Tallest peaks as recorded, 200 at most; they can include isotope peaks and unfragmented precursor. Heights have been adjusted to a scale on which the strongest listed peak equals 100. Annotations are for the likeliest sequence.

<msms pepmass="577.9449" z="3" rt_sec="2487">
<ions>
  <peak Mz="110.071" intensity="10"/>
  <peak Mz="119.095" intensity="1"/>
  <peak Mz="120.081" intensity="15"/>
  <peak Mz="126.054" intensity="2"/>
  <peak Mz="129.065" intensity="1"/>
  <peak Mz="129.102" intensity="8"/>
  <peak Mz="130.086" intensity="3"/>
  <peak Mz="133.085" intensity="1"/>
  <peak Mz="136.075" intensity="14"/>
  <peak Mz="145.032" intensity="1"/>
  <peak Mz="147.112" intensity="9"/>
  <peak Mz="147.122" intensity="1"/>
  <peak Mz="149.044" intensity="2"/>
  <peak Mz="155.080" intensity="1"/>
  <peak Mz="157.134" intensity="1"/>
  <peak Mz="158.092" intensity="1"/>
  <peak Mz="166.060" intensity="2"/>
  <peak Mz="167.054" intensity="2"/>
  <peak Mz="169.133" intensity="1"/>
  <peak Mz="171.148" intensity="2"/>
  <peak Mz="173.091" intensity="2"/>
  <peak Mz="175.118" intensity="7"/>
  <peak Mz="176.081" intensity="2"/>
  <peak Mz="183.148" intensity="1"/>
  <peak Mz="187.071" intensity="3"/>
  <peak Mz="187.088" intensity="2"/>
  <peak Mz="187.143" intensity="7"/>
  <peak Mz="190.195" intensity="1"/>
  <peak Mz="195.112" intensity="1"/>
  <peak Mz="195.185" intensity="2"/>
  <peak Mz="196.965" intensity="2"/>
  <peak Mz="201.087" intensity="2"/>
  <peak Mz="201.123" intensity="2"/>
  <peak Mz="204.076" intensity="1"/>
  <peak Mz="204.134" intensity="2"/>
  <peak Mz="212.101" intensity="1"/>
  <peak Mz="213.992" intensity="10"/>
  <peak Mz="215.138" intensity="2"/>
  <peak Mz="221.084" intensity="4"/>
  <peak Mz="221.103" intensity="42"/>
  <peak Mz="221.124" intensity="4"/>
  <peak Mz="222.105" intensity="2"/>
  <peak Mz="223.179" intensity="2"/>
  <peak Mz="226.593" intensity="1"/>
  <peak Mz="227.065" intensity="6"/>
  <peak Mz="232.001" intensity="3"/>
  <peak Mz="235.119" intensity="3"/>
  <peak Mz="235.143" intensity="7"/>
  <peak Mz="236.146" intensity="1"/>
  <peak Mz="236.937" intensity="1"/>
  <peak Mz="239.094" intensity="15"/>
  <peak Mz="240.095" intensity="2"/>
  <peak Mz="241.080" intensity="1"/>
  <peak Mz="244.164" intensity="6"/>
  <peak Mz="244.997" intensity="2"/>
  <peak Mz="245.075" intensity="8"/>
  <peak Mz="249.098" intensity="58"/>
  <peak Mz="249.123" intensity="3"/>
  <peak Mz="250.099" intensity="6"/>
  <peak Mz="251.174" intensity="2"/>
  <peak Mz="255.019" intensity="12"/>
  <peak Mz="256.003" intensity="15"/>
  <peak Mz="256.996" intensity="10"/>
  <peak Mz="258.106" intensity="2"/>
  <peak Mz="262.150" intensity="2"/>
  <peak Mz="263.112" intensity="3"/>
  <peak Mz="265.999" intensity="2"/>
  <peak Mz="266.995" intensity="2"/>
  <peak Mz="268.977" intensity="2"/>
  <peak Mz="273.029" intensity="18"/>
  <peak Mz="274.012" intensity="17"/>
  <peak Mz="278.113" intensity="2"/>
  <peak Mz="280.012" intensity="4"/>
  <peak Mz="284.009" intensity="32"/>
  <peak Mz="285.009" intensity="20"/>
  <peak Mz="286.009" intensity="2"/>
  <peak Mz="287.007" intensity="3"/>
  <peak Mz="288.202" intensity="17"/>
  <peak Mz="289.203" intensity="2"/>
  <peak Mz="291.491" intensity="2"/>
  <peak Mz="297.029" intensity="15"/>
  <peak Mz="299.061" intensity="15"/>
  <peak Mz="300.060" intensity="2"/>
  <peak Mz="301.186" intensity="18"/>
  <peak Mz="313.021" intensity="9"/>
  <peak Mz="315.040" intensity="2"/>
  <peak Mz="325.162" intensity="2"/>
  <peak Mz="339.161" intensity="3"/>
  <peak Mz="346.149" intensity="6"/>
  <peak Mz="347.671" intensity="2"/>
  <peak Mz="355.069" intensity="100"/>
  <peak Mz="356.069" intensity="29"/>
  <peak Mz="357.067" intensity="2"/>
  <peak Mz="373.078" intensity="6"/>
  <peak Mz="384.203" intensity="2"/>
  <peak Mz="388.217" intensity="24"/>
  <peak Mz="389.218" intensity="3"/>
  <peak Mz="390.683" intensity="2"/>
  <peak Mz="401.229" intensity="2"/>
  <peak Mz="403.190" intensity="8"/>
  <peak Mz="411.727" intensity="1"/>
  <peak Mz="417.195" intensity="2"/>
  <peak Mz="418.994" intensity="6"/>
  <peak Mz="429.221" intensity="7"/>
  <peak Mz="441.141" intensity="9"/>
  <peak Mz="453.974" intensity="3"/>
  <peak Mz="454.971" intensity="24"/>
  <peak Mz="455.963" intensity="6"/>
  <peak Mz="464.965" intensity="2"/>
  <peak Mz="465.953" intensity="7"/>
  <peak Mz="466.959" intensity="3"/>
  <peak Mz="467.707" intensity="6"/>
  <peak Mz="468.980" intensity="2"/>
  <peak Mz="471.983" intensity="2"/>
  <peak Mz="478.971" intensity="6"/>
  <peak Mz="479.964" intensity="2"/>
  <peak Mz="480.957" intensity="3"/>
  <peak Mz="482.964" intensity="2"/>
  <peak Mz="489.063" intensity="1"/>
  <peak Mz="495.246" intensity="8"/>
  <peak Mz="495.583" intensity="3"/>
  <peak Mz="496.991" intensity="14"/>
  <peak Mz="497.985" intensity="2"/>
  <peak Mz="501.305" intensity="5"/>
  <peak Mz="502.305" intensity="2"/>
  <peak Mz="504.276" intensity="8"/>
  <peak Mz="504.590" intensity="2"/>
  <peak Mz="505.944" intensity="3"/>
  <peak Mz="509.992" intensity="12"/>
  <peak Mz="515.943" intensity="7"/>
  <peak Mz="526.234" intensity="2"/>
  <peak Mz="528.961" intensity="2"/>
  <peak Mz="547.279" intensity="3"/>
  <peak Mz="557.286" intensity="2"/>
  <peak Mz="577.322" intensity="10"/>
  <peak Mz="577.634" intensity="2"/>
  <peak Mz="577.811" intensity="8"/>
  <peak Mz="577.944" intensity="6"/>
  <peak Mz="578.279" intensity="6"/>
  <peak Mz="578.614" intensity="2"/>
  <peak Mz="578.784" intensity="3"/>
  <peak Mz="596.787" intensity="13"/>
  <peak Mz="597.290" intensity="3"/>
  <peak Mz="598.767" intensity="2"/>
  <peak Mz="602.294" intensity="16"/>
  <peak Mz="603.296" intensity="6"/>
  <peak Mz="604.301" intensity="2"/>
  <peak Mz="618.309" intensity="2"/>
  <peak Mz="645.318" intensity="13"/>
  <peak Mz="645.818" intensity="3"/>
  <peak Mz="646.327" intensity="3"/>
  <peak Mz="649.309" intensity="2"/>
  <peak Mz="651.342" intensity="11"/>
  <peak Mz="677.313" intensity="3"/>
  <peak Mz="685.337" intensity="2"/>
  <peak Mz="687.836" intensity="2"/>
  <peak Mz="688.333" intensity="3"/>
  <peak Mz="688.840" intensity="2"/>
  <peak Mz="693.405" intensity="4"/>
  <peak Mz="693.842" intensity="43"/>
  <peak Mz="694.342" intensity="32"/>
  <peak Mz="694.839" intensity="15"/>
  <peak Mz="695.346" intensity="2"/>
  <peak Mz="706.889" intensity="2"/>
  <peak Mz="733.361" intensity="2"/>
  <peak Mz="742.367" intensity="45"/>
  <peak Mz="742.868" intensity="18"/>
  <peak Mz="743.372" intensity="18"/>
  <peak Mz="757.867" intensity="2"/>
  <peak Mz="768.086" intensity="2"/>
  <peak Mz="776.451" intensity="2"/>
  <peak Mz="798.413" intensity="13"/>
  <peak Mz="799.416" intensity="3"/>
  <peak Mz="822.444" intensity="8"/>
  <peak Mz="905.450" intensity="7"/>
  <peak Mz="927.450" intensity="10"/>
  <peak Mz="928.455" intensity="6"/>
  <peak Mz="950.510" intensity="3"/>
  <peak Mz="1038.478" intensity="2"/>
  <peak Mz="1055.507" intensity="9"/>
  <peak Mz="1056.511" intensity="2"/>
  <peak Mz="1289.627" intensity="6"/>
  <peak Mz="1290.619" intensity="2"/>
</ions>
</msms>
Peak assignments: y_1 +R = 175.118; y_2 +L = 288.202; y_4 +SE = 504.276; y_5 +F = 651.342; y_6 +F = 798.413; y_7 +E = 927.450; y_8 +Q = 1055.507; y_9 2+ +H = 596.787; y_10 +P = 1289.627; y_10 2+ = 645.318; y_11 2+ +P = 693.842; y_12 2+ +P = 742.367; y_12 3+ = 495.246; b_2 +[-17.0265]-QH = 249.098; b_3 +P = 346.149; b_6 +PPH = 677.313; b_6 2+ = 339.161; b_7 2+ +Q = 403.190; b_8 2+ +E = 467.707; y_1-NH3 = 158.092; y_8-NH3 = 1038.478; y_11-NH3 2+ = 685.337; y_12-H2O 2+ = 733.361; a_2 = 221.103; precursor 3+ = 577.944; internal HPPP = 429.221; imm H = 110.071; imm F = 120.081; a_2 isotope = 222.105; b_2 isotope = 250.099; y_2 isotope = 289.203; y_12 3+ isotope = 495.583; precursor 3+ isotope = 578.279; precursor 3+ 2nd isotope = 578.614; y_9 2+ isotope = 597.290; y_10 2+ isotope = 645.818; y_11 2+ isotope = 694.342; y_11 2+ 2nd isotope = 694.839; y_11 2+ 3rd isotope = 695.346; y_12 2+ isotope = 742.868; y_12 2+ 2nd isotope = 743.372; y_6 isotope = 799.416; y_7 isotope = 928.455; y_8 isotope = 1056.511
Top candidate: [-17.0265]-QHPPPHQEFFSELR (almost certain)
Matched intensity: 39%

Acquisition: The sample was prepared from Homo sapiens. The protein sample was treated with trypsin for digestion. Fragmentation type: HCD.